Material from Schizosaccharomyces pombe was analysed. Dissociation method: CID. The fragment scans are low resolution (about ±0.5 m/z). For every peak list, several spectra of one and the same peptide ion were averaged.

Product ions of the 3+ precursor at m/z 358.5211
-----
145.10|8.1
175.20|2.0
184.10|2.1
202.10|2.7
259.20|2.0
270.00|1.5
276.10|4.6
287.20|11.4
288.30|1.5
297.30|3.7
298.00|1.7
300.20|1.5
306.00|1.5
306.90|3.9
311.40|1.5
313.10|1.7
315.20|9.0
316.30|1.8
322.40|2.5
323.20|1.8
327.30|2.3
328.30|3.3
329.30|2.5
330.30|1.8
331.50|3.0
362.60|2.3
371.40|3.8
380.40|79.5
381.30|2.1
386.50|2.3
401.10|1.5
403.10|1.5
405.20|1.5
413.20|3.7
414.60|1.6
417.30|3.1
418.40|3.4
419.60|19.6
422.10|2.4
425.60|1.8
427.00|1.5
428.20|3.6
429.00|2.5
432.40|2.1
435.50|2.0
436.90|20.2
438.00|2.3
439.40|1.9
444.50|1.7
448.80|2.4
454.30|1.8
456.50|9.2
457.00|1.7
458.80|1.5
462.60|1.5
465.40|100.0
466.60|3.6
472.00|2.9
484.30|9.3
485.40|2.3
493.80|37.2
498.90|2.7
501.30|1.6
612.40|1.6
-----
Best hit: SGGIFQAHTR (99%)
Modifications: none
Chemical formula: C46H72N16O14
Fragment ions:
- 465.40: y8(2+)
- 380.40: y6(2+)
- 493.80: y9(2+)
- 436.90: y7(2+)
- 484.30: y4
- 456.50: y8-H2O(2+)
- 315.20: b4
- 145.10: b2
- 276.10: y2
- 413.20: y3
- 202.10: b3
- 485.40: y4 iso1
- 184.10: b3-H2O
- 259.20: y2-NH3
- 175.20: y1